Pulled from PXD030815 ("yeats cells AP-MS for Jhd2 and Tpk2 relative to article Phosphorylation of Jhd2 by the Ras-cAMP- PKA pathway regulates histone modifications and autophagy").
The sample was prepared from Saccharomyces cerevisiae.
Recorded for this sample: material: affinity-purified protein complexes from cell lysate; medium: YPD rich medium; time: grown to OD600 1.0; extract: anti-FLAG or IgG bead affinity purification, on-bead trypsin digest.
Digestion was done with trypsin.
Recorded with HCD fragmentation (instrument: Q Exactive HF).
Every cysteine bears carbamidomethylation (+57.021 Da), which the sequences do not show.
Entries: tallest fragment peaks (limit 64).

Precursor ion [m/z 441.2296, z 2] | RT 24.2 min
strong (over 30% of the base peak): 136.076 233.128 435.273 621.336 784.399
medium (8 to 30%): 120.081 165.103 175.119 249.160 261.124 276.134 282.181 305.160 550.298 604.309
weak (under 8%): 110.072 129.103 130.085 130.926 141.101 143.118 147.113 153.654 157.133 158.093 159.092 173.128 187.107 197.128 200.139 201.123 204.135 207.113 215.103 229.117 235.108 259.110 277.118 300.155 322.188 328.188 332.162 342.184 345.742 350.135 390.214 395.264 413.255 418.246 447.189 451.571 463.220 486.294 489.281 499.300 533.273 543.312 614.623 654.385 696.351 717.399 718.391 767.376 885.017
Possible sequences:
1) PYADLFR | confident
Modifications: none; Molecular formula: C42H60N10O11; Calculated monoisotopic mass: 880.4443 Da; Error: +0.4 ppm; Intensity explained: 75%; Cleavages seen: 6 of 6; From protein: cAMP-dependent protein kinase type 1 (TPK1, P06244); Location: 389-395; Protein's organism: Saccharomyces cerevisiae; Order taken from the database: none
Annotated peaks:
- 784.399: y6
- 621.336: y5
- 233.128: a2
- 136.076: imm. Y
- 435.273: y3
- 120.081: imm. F
- 175.119: y1
- 550.298: y4
- 261.124: b2
- 604.309: y5-17
- 305.160: y2-17
- 350.135: internal YAD
- 300.155: internal ADL
- 767.376: y6-17
- 322.188: y2
- 201.123: internal DL-28
- 158.093: y1-17
- 418.246: y3-17
- 229.117: internal DL
- 447.189: b4
- 533.273: y4-17
- 332.162: b3
- 207.113: internal YA-28
- 235.108: internal YA
- 463.220: internal YADL